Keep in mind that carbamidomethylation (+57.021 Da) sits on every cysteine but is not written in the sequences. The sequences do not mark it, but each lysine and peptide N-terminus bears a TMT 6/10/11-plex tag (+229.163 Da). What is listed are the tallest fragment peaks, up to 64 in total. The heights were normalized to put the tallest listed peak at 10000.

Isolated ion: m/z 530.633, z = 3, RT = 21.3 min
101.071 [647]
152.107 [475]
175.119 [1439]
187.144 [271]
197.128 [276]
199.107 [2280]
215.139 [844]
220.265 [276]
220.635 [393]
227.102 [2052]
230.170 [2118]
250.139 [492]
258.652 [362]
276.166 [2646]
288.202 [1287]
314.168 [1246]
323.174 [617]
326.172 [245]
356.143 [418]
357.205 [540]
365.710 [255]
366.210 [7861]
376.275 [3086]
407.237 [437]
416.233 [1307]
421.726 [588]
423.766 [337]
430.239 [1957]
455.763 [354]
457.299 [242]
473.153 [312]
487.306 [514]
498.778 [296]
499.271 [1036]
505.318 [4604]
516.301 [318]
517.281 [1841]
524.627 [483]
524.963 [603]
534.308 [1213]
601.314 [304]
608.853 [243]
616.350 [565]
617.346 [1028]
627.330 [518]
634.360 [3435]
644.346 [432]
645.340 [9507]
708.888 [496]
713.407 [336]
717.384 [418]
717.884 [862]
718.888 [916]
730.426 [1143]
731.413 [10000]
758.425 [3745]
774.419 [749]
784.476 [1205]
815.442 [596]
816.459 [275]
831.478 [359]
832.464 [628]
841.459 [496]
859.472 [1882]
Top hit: GETQLTPEEK - 0.99
Modifications: only the fixed ones; Bond coverage: 8 of 9; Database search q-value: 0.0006; Organism: Oceanidesulfovibrio marinus; Precursor neutral mass: 1588.877 Da; Order taken from the database: G1-E2
Ions assigned: y1+ 376.275 | y2+ 505.318 | y3+ 634.360 | y4+ 731.413 | y4++ 366.210 | y5+ 832.464 | b2+ 416.233 | b3+ 517.281 | b4+ 645.340 | b5+ 758.425 | b6+ 859.472 | y2-H2O+ 487.306 | y3-H2O+ 616.350 | y4-H2O+ 713.407 | y4-H2O++ 357.205 | y5-NH3+ 815.442 | b3-H2O+ 499.271 | b4-H2O+ 627.330 | b6-H2O+ 841.459 | a4+ 617.346 | a5+ 730.426 | a6+ 831.478 | parent-H2O+++ 524.627 | int(LT-CO) 187.144 | int(LT-H2O) 197.128 | int(TP) 199.107 | int(LT) 215.139 | int(PE) 227.102 | int(PEE) 356.143 | imm(Q) 101.071 | cleaved tag 230.170 | parent-H2O+++ iso1 524.963

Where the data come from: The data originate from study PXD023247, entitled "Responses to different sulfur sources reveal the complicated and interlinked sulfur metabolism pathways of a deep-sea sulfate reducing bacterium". The sample originates from Oceanidesulfovibrio marinus. Conditions of this sample: run type: fraction series; strain: CS1; material: cells. Peptides were produced with trypsin as the protease. Spectra were recorded on Q Exactive Plus using HCD fragmentation.